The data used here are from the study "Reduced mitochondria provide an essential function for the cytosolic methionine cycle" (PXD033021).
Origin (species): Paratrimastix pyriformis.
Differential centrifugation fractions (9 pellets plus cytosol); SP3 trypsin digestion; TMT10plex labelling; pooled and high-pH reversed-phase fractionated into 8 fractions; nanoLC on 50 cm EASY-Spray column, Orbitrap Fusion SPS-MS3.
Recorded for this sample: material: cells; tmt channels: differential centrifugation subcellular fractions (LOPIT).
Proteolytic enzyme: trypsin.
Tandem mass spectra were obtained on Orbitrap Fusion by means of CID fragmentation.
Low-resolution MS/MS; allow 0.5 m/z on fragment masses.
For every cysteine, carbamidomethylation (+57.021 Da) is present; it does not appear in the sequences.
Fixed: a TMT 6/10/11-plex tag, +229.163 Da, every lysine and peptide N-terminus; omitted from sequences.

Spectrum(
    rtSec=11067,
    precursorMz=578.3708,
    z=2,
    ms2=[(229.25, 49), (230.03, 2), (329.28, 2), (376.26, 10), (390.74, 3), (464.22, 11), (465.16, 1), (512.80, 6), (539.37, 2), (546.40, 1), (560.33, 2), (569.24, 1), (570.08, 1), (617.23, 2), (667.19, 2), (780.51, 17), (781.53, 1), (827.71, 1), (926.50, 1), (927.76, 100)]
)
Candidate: VPLAGLFPL
Assignment confidence: confident, 99%
Modifications: only the fixed ones; Precursor mass error: +0.4 ppm; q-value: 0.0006; Protein: Uncharacterized protein (PAPYR_5575, A0ABQ8UHA3); Residues: 431-439
Peak annotations:
229.25 y2
376.26 y3
539.37 b3
780.51 b6
927.76 b7
781.53 b6 M+1